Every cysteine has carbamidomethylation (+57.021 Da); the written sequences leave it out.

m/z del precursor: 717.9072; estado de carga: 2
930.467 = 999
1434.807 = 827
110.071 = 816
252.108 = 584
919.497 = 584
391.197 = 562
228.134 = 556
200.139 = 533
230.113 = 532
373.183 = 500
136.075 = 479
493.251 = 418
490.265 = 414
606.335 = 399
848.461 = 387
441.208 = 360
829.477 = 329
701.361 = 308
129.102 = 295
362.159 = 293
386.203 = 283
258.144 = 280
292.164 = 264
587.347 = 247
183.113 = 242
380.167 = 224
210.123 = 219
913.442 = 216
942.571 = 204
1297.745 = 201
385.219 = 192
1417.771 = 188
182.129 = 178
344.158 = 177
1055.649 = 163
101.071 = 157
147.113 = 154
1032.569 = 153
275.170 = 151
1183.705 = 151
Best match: HNQLILEAIQQK, almost certain
PTMs: none
Calculated monoisotopic mass: 1433.7991 Da
Precursor error: +0.5 ppm
Intensity explained: 50%
Bond coverage: 9 of 11
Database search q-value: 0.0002
Peak labels: 1434.807 precursor; 110.071 imm H; 252.108 b2; 919.497 b8; 493.251 b4; 606.335 b5; 848.461 b7; 829.477 y7; 129.102 y1-H2O; 362.159 b3-H2O; 386.203 y3-NH3; 258.144 y2-NH3; 587.347 y5; 380.167 b3; 1297.745 y11; 385.219 y3-H2O; 1055.649 y9; 101.071 imm Q; 147.113 y1; 275.170 y2; 1183.705 y10

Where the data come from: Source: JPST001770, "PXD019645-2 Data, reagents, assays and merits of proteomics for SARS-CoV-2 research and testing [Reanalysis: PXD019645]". For digestion, trypsin was used. The mass spectrometer used for acquisition was Orbitrap Fusion Lumos.